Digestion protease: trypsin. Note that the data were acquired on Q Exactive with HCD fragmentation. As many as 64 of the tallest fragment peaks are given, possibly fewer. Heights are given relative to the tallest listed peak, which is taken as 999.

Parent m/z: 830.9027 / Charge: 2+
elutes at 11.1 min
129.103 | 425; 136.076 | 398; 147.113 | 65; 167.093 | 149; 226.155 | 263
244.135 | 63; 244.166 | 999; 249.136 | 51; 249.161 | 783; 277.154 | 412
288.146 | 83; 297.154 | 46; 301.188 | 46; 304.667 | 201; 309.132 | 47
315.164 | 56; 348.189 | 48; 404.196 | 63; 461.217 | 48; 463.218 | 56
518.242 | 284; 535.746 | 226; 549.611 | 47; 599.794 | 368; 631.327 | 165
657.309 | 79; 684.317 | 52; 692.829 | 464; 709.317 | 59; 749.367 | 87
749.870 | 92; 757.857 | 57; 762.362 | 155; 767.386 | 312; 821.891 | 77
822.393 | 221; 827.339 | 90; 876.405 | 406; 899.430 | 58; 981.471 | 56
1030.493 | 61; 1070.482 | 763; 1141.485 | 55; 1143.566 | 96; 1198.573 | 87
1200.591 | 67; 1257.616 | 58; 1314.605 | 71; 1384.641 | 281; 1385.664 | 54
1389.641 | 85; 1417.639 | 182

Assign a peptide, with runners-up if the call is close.
YIADKH(+57.02)NMLGGC(+57.02)PK
Probability correct: 90%

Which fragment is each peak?
y1 (147.113); y2 (244.166); y3 (404.196); y4 (461.217); y5 (518.242); y6 (631.327); y7 (762.362); y8 (876.405); y9 (1070.482); y9^2 (535.746); y10 (1198.573); y10^2 (599.794); y11^2 (657.309); y12 (1384.641); y12^2 (692.829); y13^2 (749.367); b2 (277.154); b3 (348.189); b4 (463.218); b7 (899.430); b8 (1030.493); b9 (1143.566); b10 (1200.591); b11 (1257.616); b12 (1417.639); b12^2 (709.317); b13^2 (757.857); y1-18 (129.103); y2-18 (226.155); y12-17^2 (684.317); b6-18 (767.386); a2 (249.161); a12 (1389.641); p-18^2 (821.891); p-17^2 (822.393); H(+57.02)N internal (309.132); ADK internal (315.164); imm(Y) (136.076); y13^2 iso1 (749.870)

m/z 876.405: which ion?
What appears at m/z 876.405 is y8, namely the last 8 residues (NMLGGCPK), charge 1+.

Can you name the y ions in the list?
y1, y2, y3, y4, y5, y6, y7, y8, y9, y10, y11, y12 and y13.

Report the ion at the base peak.
The peak at m/z 244.166 is assigned to y2, which represents the last 2 residues (PK), charge 1+.